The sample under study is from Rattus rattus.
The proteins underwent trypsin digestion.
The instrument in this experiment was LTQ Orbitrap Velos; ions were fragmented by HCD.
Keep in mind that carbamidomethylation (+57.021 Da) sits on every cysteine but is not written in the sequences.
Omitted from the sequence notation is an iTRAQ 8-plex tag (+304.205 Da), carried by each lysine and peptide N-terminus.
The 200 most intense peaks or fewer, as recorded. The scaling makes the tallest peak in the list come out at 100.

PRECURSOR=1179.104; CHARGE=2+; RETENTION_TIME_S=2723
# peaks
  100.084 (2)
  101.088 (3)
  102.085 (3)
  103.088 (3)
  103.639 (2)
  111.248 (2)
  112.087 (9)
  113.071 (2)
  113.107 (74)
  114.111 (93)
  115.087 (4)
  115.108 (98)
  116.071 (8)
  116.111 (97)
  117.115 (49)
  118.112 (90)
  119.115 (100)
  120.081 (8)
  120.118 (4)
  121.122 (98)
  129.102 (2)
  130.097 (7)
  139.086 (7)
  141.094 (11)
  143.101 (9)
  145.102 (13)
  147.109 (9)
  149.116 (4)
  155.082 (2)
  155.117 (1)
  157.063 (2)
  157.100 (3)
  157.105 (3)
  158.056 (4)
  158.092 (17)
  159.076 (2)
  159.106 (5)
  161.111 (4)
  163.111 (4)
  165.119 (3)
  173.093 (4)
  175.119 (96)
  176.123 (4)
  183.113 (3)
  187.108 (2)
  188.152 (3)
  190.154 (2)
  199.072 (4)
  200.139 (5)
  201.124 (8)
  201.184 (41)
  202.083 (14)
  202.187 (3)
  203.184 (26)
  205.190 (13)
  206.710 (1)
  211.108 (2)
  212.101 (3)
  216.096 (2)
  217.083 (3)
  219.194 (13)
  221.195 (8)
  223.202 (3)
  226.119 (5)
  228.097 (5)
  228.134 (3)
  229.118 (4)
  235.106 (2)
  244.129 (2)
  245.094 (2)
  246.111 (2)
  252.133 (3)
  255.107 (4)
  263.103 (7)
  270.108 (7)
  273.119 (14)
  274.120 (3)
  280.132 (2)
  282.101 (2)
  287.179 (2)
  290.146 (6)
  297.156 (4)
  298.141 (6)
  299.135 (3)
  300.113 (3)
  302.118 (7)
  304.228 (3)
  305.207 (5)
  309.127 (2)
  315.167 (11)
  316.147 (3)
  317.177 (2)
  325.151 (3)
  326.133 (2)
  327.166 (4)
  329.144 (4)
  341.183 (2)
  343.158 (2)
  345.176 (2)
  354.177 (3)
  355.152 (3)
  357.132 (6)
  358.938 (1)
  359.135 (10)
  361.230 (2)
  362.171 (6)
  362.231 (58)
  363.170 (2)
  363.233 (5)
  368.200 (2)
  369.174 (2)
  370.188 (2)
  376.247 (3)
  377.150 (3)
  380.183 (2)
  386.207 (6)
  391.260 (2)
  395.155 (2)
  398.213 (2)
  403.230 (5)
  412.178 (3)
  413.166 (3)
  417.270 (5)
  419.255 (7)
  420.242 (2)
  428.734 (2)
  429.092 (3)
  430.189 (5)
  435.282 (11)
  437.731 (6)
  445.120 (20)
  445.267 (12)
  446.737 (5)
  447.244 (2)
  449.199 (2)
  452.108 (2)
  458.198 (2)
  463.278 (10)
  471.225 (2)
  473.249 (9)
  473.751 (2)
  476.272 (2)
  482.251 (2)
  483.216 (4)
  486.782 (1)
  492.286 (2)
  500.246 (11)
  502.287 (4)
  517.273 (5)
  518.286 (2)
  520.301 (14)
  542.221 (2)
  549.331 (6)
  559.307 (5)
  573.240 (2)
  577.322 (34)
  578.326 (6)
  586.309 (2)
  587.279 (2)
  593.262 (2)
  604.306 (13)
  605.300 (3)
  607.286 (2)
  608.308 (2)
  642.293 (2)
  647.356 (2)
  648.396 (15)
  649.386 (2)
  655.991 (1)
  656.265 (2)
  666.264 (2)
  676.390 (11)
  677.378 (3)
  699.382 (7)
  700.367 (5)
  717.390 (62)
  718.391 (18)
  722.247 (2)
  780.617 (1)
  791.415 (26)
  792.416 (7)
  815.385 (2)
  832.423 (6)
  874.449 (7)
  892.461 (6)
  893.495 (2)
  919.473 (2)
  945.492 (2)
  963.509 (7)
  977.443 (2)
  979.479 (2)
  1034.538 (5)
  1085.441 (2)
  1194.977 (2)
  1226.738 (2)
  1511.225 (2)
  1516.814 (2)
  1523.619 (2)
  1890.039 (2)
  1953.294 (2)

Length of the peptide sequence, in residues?
21 amino acid residues.

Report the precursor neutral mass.
From (m/z − 1.00728) × 2 we get 2356.193 Da.

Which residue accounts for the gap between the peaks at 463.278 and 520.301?
Between the peaks lies a gap of 57.023, matching glycine (G), for which the residue mass is 57.021.

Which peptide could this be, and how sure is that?
GTGGVDTAATGSVFDISNLDR
Assignment confidence: fairly high

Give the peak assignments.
{"119.115": "reporter ion", "115.108": "reporter ion", "121.122": "reporter ion", "116.111": "reporter ion", "175.119": "y1", "114.111": "reporter ion", "118.112": "reporter ion", "113.107": "reporter ion", "717.390": "y6", "362.231": "b1", "117.115": "reporter ion", "577.322": "b4", "791.415": "b6", "718.391": "y6 13C", "158.092": "y1-NH3", "648.396": "a5", "273.119": "y2-NH3", "202.083": "int SN", "520.301": "b3", "604.306": "y5", "445.267": "b2-H2O", "676.390": "b5", "315.167": "int ISN", "500.246": "y4-NH3", "435.282": "a2", "463.278": "b2", "112.087": "R-NH3 immonium", "201.124": "int IS", "963.509": "b8", "792.416": "b6 13C", "874.449": "b7-H2O", "263.103": "int FD", "699.382": "y6-H2O", "832.423": "y7", "298.141": "int VDT-H2O", "578.326": "b4 13C", "290.146": "y2", "549.331": "a4", "362.171": "int VFD", "892.461": "b7", "386.207": "y3-NH3", "559.307": "b4-H2O", "403.230": "y3", "226.119": "int TAA-H2O", "1034.538": "b9", "363.233": "b1 13C", "305.207": "tag ion", "700.367": "y6-NH3", "228.097": "int TGS-H2O", "430.189": "int DISN", "517.273": "y4", "200.139": "int NL-CO", "502.287": "b3-H2O", "229.118": "int DI", "120.118": "reporter ion", "297.156": "int ISN-H2O", "176.123": "y1 13C", "199.072": "int DT-H2O", "329.144": "int GGVD", "173.093": "int TA", "157.100": "int GV", "157.105": "y1-H2O", "605.300": "y5 13C", "217.083": "int DT", "228.134": "int NL", "316.147": "int VDT", "274.120": "y2-NH3 13C", "183.113": "int IS-H2O", "187.108": "int SV", "815.385": "y7-NH3", "587.279": "y5-NH3", "129.102": "int GV-CO", "343.158": "int NLD", "246.111": "int TGS", "979.479": "y8", "159.076": "int TG", "155.082": "int TA-H2O", "945.492": "b8-H2O", "345.176": "int TAAT", "244.129": "int TAA", "235.106": "int FD-CO", "216.096": "int TGG", "449.199": "int SVFD", "363.170": "int VFD 13C"}